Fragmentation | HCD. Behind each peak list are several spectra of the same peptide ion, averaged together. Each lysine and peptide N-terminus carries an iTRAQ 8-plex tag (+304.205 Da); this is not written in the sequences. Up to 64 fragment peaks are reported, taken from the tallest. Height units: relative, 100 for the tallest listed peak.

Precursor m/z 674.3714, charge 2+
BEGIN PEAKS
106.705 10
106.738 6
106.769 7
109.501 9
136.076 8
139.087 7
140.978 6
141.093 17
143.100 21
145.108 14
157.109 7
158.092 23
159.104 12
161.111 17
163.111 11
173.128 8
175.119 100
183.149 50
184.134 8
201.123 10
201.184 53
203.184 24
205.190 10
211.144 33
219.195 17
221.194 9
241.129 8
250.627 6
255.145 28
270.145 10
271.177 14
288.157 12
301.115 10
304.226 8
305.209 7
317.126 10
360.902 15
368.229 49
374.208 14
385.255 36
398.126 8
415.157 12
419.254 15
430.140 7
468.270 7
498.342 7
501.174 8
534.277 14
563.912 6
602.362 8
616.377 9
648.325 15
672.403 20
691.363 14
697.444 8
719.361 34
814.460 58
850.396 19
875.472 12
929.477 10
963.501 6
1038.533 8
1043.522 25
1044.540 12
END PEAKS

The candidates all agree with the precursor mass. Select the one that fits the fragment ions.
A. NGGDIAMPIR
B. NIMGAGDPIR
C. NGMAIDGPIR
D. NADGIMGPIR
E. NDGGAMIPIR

Option E.

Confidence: secure
Annotated peaks:
m/z 175.119: y_1
m/z 814.460: y_8
m/z 368.229: y_3-NH3
m/z 385.255: y_3
m/z 719.361: b_5
m/z 1043.522: b_8-NH3
m/z 158.092: y_1-NH3
m/z 850.396: b_6
m/z 419.254: b_1
m/z 648.325: b_4
m/z 691.363: a_5
m/z 534.277: b_2
m/z 271.177: y_2-NH3
m/z 1044.540: b_8-NH3 isotope
m/z 301.115: int(DGGA)
m/z 929.477: y_9
m/z 317.126: int(GGAM)
m/z 498.342: y_4
m/z 305.209: cleaved tag
m/z 157.109: y_1-H2O
m/z 963.501: b_7